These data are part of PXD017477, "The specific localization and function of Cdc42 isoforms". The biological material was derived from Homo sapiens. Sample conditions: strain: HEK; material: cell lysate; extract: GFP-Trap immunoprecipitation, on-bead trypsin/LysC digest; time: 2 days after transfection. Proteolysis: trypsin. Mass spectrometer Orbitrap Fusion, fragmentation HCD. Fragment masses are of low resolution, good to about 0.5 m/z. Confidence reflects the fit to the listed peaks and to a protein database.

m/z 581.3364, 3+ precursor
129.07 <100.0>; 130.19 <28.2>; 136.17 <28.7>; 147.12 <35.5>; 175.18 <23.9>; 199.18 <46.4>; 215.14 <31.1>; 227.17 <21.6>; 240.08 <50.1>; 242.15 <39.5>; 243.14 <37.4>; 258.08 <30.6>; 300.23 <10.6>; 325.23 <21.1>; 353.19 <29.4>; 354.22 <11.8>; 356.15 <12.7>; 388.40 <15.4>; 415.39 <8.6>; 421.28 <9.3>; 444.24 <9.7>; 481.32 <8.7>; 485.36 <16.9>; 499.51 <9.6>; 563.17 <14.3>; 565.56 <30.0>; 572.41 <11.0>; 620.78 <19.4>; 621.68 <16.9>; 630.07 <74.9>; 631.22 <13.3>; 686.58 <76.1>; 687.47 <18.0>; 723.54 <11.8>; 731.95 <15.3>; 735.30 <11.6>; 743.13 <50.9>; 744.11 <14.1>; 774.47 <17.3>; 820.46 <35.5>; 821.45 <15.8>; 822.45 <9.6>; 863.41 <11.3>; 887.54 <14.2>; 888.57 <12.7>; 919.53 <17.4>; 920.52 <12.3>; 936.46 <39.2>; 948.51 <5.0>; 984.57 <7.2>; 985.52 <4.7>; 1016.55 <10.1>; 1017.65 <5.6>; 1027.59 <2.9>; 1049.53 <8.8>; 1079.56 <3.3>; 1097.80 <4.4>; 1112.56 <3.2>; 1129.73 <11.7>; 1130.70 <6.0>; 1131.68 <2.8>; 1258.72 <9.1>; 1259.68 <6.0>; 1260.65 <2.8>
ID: EQIIELELKEEIKK
Posterior probability: 0.99
Other contenders: none
Chemical formula: C78H136N18O26
Precursor error: +0.0 ppm
Bonds covered: 9 of 13
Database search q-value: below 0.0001
Order not shown by the fragments: E1-Q2, K9-E11, I12-K13
Ion assignments: y1-H2O = 129.07; y1 = 147.12; b2-H2O = 240.08; b2 = 258.08; b3-H2O = 353.19; y3 = 388.40; y7²⁺ = 444.24; y9²⁺ = 565.56; y10²⁺ = 630.07; y11²⁺ = 686.58; y12²⁺ = 743.13; y6 = 774.47; y7 = 887.54; y8 = 1016.55; y8+i = 1017.65; b9-NH3 = 1079.56; y9-NH3 = 1112.56; y9 = 1129.73; y9+i = 1130.70; y10 = 1258.72; y10+i = 1259.68